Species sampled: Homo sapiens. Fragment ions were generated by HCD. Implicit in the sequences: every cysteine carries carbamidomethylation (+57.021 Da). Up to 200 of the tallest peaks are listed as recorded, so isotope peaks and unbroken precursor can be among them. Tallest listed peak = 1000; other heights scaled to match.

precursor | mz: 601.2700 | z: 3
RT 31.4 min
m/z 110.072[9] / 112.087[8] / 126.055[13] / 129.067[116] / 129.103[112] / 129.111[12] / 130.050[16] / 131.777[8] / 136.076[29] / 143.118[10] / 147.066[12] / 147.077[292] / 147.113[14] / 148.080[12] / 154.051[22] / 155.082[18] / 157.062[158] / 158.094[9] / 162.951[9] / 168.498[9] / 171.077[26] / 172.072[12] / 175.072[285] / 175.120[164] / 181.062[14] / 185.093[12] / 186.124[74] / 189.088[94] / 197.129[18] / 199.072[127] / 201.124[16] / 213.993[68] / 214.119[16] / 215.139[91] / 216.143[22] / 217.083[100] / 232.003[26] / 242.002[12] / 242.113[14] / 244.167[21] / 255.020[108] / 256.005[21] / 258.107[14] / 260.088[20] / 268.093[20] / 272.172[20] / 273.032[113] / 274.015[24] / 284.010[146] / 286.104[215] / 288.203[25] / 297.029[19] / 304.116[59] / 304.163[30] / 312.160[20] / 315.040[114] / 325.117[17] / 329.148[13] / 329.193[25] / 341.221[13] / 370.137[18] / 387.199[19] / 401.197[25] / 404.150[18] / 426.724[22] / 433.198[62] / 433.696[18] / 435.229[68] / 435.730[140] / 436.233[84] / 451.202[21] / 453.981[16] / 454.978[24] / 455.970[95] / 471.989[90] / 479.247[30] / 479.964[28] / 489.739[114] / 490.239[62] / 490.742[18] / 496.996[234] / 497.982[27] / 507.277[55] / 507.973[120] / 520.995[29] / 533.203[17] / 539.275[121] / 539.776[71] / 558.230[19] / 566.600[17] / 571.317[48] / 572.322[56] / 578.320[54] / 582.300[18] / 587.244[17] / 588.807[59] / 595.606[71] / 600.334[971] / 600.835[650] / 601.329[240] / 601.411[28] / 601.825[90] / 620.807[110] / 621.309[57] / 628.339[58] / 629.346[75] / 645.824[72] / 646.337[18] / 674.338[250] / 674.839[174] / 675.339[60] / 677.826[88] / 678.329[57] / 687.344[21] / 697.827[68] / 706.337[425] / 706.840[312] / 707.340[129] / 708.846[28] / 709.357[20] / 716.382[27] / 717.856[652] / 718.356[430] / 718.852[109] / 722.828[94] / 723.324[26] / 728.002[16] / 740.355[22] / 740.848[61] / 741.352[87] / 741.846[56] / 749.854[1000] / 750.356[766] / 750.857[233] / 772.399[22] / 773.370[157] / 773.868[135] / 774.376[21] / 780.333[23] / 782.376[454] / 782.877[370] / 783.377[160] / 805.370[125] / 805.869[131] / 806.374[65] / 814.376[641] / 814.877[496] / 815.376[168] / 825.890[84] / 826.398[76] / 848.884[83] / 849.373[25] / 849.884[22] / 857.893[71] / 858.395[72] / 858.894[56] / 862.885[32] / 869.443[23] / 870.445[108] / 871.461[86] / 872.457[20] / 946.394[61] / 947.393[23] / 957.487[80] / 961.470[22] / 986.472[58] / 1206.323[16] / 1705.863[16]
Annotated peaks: 175.12 y1 +R | 304.16 y2 +E | 451.20 y3 +M[Oxidation] | 433.20 y6++ +REE | 489.74 y7++ +I | 539.28 y8++ +V | 620.81 y9++ +Y | 677.83 y10++ +N | 706.34 y11++ +G | 749.85 y12++ +S | 814.38 y13++ +E | 857.89 y14++ +S | 175.07 b2 +SS | 304.12 b3 +E | 158.09 y1-NH3 | 387.20 y3-CH4SO | 401.20 y6-CH4SO++ | 507.28 y8-CH4SO++ | 588.81 y9-CH4SO++ | 645.82 y10-CH4SO++ | 674.34 y11-CH4SO++ | 697.83 y11-NH3++ | 717.86 y12-CH4SO++ | 740.85 y12-H2O++ | 782.38 y13-CH4SO++ | 805.37 y13-H2O++ | 825.89 y14-CH4SO++ | 848.88 y14-H2O++ | 849.37 y14-NH3++ | 157.06 b2-H2O | 286.10 b3-H2O | 147.08 a2 | 595.61 p-NH3+++ | 172.07 int. GN | 189.09 int. SE-CO | 199.07 int. SE-H2O | 217.08 int. SE | 112.09 immonium R-NH3 | 136.08 immonium Y | 148.08 a2 13C | 433.70 y6++ 13C | 490.24 y7++ 13C | 490.74 y7++ 13C2 | 539.78 y8++ 13C | 621.31 y9++ 13C | 674.84 y11-CH4SO++ 13C | 675.34 y11-CH4SO++ 13C2 | 678.33 y10++ 13C | 706.84 y11++ 13C | 707.34 y11++ 13C2 | 718.36 y12-CH4SO++ 13C | 718.85 y12-CH4SO++ 13C2 | 741.35 y12-H2O++ 13C | 750.36 y12++ 13C | 750.86 y12++ 13C2 | 782.88 y13-CH4SO++ 13C | 783.38 y13-CH4SO++ 13C2 | 805.87 y13-H2O++ 13C | 806.37 y13-H2O++ 13C2 | 814.88 y13++ 13C | 815.38 y13++ 13C2 | 826.40 y14-CH4SO++ 13C | 858.40 y14++ 13C | 858.89 y14++ 13C2
Plausible peptides:
* SSESGNYVIREEM[Oxidation]ER (0.90)
PTMs: oxidation on M13 | Formula: C72H116N22O30S | Theoretical neutral mass: 1800.7948 Da | Mass error: -3.7 ppm | Bond coverage: 12 of 14 | Protein's organism: Homo sapiens | Observed mass: 1800.788 Da | Stretches of unproven order: R10-E12